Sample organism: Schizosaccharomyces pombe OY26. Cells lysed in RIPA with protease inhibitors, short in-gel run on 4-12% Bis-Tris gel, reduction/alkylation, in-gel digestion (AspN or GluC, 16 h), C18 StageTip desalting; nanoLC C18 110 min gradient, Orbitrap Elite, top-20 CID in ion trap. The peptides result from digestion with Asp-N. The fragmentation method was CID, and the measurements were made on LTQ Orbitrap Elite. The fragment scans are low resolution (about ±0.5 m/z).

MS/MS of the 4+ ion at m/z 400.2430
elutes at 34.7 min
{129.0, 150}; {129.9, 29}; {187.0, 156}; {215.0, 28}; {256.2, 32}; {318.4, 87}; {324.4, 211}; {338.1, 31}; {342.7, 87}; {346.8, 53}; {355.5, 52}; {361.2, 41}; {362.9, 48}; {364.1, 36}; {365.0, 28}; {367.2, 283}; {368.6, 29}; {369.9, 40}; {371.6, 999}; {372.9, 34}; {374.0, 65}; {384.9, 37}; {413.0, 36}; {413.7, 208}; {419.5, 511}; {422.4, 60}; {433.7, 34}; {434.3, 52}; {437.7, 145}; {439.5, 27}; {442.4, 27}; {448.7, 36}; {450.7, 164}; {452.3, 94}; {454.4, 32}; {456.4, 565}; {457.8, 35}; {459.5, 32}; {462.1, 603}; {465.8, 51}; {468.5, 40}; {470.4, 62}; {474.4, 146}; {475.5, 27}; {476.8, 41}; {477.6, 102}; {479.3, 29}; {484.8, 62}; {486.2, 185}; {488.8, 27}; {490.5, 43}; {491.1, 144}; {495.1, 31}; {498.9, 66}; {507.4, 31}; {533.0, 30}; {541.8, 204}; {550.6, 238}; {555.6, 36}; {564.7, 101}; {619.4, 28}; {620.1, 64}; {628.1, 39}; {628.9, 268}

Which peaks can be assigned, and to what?
486.2 -> y8^2+; 324.4 -> y8^3+; 550.6 -> y9^2+; 419.5 -> y11^3+; 462.1 -> y12^3+; 215.0 -> b2; 129.0 -> y1-18; 187.0 -> a2; 477.6 -> b9^2+ or y8-17^2+

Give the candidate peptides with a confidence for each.
DVKGVEGLRKRNVK
Confidence: fairly confident, 90%

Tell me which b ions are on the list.
b2.

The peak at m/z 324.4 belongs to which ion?
The annotation at m/z 324.4 is y8^3+, which stands for the last 8 residues (GLRKRNVK), charge 3+.

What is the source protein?
Uncharacterized zinc transporter P8A3.03 (SPAP8A3.03, Q9UT11), residues 254 to 267.

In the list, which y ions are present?
y8, y9, y11 and y12.